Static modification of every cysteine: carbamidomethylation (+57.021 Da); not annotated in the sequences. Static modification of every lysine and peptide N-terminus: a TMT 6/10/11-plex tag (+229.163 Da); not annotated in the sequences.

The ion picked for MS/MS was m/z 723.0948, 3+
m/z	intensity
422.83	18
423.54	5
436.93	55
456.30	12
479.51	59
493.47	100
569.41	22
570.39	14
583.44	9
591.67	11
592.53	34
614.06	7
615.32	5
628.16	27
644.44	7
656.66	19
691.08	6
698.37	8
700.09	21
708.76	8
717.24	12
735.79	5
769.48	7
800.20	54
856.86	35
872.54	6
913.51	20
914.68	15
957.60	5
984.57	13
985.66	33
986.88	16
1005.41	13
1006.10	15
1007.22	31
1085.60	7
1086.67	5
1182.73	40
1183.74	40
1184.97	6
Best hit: GKPMIPTAGSAEIPLAR
Confidence: confident, 99%
PTMs: only the fixed ones; Chemical formula: C91[13C]8H169N23[15N]2O26S; Monoisotopic mass: 2166.2600 Da; Matched intensity: 57%; Bond coverage: 11 of 16; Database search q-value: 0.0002; Species: Paratrimastix pyriformis; Residues the ladder does not order: G1-K2, P3-M4, P14-R17
Peaks accounted for:
| m/z | ion |
|---|---|
| 456.30 | y4 |
| 569.41 | y5 |
| 698.37 | y6 |
| 769.48 | y7 |
| 913.51 | y9 |
| 984.57 | y10 |
| 1085.60 | y11 |
| 1182.73 | y12 |
| 591.67 | y12²⁺ |
| 644.44 | b2 |
| 872.54 | b4 |
| 436.93 | b4²⁺ |
| 985.66 | b5 |
| 1183.74 | b7 |
| 628.16 | b8²⁺ |
| 656.66 | b9²⁺ |
| 700.09 | b10²⁺ |
| 735.79 | b11²⁺ |
| 800.20 | b12²⁺ |
| 856.86 | b13²⁺ |
| 691.08 | b10-H2O²⁺ |
| 957.60 | a5 |
| 717.24 | precursor-H2O³⁺ |
| 1086.67 | y11 M+1 |

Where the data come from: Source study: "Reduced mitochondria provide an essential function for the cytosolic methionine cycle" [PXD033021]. The analysed material came from Paratrimastix pyriformis. Conditions of this sample: material: cells; tmt channels: differential centrifugation subcellular fractions (LOPIT). Cleavage enzyme: trypsin. For these measurements the instrument was Orbitrap Fusion and fragmentation was done by CID. Fragment tolerance: 0.5 m/z.